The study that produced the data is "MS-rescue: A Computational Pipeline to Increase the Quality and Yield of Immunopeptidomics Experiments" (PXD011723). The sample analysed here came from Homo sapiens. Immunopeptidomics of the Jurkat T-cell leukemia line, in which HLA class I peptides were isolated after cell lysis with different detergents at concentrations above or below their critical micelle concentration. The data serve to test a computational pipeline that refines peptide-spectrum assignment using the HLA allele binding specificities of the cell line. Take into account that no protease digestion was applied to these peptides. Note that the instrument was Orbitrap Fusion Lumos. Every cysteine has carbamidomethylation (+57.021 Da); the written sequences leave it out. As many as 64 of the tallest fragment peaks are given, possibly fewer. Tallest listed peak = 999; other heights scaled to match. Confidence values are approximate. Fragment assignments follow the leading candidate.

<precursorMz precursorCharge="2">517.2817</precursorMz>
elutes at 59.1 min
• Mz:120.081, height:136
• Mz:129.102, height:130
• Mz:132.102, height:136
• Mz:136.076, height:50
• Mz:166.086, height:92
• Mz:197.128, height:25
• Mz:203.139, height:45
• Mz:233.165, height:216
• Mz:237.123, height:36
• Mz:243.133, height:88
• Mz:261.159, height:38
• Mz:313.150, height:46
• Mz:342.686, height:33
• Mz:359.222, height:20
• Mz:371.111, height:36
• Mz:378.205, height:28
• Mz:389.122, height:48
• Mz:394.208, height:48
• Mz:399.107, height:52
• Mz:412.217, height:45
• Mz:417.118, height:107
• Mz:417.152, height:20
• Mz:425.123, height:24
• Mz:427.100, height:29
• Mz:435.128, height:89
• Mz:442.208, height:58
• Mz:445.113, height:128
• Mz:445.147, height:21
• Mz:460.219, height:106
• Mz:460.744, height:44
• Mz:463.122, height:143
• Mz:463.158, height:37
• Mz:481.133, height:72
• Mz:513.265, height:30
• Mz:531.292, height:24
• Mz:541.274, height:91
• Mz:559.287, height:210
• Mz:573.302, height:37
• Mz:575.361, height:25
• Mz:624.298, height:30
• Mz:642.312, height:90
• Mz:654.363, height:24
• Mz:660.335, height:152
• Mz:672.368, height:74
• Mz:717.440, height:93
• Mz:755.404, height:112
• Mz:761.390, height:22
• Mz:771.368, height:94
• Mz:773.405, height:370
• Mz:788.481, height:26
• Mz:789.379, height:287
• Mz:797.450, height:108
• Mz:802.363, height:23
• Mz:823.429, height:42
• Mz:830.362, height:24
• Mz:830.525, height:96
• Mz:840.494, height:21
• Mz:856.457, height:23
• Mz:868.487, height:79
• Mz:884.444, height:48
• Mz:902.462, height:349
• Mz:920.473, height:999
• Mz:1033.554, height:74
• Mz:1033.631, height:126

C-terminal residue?
It is leucine or isoleucine (L/I).

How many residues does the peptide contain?
The peptide has 9 residues.

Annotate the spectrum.
mz,ion
132.102,y(1)
920.473,y(8)
261.159,b(2)
573.302,b(5)
672.368,b(6)
902.462,b(8)
243.133,y(2)-H2O
654.363,b(6)-H2O
755.404,b(7)-H2O
884.444,b(8)-H2O
233.165,a(2)
1033.554,precursor
313.150,internal TPN
412.217,internal TPNV
460.219,internal FTPN
120.081,immonium F

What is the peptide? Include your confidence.
LFTPNVTEL
Est. probability: 0.98
Lower-ranked matches: none

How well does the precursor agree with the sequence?
The error is -0.3 ppm, given a calculated m/z of 517.2819.